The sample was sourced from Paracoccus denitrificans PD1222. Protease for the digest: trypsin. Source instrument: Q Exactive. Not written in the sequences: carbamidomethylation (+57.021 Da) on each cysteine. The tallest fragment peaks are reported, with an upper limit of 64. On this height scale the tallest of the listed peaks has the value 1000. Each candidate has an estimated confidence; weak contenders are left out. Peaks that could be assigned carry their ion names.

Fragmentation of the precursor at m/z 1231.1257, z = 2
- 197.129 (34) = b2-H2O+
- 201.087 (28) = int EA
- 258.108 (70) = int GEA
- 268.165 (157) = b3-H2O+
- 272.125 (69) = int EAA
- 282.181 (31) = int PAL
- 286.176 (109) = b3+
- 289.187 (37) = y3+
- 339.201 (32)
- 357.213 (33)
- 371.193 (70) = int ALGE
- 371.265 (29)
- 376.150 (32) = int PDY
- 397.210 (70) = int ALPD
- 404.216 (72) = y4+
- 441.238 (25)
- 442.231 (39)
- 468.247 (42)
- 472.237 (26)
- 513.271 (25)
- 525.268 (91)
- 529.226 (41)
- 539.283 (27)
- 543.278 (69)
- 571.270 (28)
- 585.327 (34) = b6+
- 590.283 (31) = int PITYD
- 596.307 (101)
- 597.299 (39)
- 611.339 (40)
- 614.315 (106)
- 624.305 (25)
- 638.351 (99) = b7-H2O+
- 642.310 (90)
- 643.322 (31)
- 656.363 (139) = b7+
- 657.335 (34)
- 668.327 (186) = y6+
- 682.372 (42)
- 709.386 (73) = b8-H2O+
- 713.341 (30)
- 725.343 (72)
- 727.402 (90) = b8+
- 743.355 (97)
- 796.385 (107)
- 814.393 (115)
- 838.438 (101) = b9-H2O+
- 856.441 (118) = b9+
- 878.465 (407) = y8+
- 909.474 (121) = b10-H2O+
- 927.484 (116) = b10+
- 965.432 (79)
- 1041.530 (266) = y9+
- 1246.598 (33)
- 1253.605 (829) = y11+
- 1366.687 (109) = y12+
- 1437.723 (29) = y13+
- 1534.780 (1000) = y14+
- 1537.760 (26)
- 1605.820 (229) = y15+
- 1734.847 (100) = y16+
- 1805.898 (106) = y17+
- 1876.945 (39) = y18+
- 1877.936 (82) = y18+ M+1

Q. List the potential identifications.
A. LTALGEAAEAPALPDYPITYDAAK - confident

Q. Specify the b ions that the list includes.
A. b3, b6, b7, b8, b9 and b10.

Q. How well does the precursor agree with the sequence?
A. By calculation the m/z is 1231.1285, which means an error of -2.3 ppm.

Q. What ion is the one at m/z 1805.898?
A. Peak m/z 1805.898 -> y17+: the last 17 residues (AEAPALPDYPITYDAAK), charge 1+.

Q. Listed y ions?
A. y3, y4, y6, y8, y9, y11, y12, y13, y14, y15, y16, y17 and y18.